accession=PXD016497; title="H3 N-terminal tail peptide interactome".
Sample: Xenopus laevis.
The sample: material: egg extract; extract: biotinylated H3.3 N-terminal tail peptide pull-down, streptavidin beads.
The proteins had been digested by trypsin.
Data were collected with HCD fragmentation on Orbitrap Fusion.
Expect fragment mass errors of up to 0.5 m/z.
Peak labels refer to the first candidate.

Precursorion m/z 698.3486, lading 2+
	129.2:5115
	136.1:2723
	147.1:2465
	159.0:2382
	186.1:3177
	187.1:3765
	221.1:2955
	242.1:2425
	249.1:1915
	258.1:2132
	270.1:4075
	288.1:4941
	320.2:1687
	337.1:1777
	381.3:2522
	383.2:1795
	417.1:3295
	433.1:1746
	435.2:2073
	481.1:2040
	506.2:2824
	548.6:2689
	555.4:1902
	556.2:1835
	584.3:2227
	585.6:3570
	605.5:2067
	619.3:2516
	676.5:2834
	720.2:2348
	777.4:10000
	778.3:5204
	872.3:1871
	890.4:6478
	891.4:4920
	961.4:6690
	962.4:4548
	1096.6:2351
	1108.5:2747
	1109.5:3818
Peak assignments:
129.2,y1-18
147.1,y1
159.0,a2
187.1,b2
270.1,b3-18
288.1,b3
381.3,y3
417.1,b4-18
435.2,b4
481.1,y9^2
506.2,b5
605.5,y11^2
619.3,y5 or b6
720.2,y6
777.4,y7
778.3,y7 iso1
890.4,y8
961.4,y9
962.4,y9 iso1
1108.5,y10
Sequence: DATFALGTTHSFK (firm, 99%)
Theoretical neutral mass: 1394.6830 Da
Precursor error: -0.3 ppm
Matched intensity: 61%
Bonds covered: 8 of 12
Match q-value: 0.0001
Protein match: Leukotriene A-4 hydrolase (lta4h.L, Q6IP81)
Location: 67-79
Organism: Xenopus laevis
Order not fixed by the main ion series: D1-A2, T8-H10, S11-F12